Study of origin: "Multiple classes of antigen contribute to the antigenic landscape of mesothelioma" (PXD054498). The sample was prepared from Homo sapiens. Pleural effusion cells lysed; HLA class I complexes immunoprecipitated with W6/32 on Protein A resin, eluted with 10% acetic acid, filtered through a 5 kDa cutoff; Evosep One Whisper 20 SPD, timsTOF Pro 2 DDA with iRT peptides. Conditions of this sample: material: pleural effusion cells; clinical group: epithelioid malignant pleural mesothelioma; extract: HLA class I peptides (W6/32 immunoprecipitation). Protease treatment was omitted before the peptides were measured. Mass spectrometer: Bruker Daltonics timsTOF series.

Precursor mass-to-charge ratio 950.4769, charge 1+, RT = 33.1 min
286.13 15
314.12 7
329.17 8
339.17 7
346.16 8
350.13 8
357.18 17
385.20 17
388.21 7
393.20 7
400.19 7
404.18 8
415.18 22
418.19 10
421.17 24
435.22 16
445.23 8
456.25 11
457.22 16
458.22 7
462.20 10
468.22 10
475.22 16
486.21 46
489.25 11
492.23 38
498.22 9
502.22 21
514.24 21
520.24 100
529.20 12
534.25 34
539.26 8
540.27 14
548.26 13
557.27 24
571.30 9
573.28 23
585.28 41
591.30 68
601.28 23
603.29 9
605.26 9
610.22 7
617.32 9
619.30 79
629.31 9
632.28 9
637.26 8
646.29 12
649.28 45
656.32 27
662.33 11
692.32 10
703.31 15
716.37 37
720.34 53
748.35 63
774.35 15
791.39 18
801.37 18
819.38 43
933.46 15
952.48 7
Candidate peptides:
1) SADFVVEAI (prob. 0.70)
2) YAVGEVEAL (prob. 0.15)
Observed mass: 949.470 Da
Fragment annotation, assuming the first:
286.13 15 none
314.12 7 none
329.17 8 none
339.17 7 none
346.16 8 none
350.13 8 none
357.18 17 none
385.20 17 none
388.21 7 none
393.20 7 none
400.19 7 none
404.18 8 none
415.18 22 none
418.19 10 none
421.17 24 b4
435.22 16 none
445.23 8 none
456.25 11 none
457.22 16 none
458.22 7 none
462.20 10 none
468.22 10 none
475.22 16 none
486.21 46 none
489.25 11 none
492.23 38 a5
498.22 9 none
502.22 21 b5-H2O
514.24 21 none
520.24 100 b5
529.20 12 none
534.25 34 none
539.26 8 none
540.27 14 none
548.26 13 none
557.27 24 none
571.30 9 none
573.28 23 none
585.28 41 none
591.30 68 a6
601.28 23 none
603.29 9 none
605.26 9 none
610.22 7 none
617.32 9 none
619.30 79 b6
629.31 9 none
632.28 9 none
637.26 8 none
646.29 12 none
649.28 45 none
656.32 27 none
662.33 11 none
692.32 10 none
703.31 15 none
716.37 37 none
720.34 53 none
748.35 63 b7
774.35 15 none
791.39 18 a8
801.37 18 b8-H2O
819.38 43 b8
933.46 15 p-NH3
952.48 7 none